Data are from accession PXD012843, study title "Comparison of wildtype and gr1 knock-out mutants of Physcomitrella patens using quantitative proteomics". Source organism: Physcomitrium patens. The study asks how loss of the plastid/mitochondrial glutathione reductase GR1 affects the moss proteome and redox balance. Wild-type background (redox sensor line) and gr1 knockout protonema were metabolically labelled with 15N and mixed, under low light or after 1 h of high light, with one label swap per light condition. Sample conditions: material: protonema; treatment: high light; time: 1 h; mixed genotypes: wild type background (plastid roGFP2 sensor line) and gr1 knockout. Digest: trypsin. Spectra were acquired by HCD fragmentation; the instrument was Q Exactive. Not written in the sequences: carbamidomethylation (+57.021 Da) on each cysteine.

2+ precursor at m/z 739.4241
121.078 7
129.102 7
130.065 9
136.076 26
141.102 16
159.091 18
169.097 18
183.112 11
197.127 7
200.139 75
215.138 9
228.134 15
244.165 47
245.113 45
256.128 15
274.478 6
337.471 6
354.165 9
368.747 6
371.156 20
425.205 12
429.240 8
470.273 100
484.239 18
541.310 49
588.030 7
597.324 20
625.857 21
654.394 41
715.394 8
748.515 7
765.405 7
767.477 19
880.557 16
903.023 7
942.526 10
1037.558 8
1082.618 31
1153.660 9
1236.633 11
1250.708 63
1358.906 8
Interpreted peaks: 141.102 [PA-CO internal] | 169.097 [PA internal] | 200.139 [a2] | 228.134 [b2] | 256.128 [PAS internal] | 371.156 [PASD internal] | 470.273 [y4] | 484.239 [PASDL internal] | 541.310 [y5] | 597.324 [PASDLL internal] | 625.857 [y12++] | 654.394 [y6] | 767.477 [y7] | 880.557 [y8] | 1082.618 [y10] | 1153.660 [y11] | 1250.708 [y12]
Candidate: NLPASDLLLAPPTR
Estimated confidence: 0.99
Chemical formula: C66H112N18O20
Precursor error: +2.4 ppm
Share of listed intensity explained: 64%
Bond coverage: 8 of 13
Protein match: NAD(P)-binding domain-containing protein (LOC112276227, A0A2K1IJK8)
Residues: 281-294
Species: Physcomitrium patens
Stretches of unproven order: N1-L2, S5-D6, P11-R14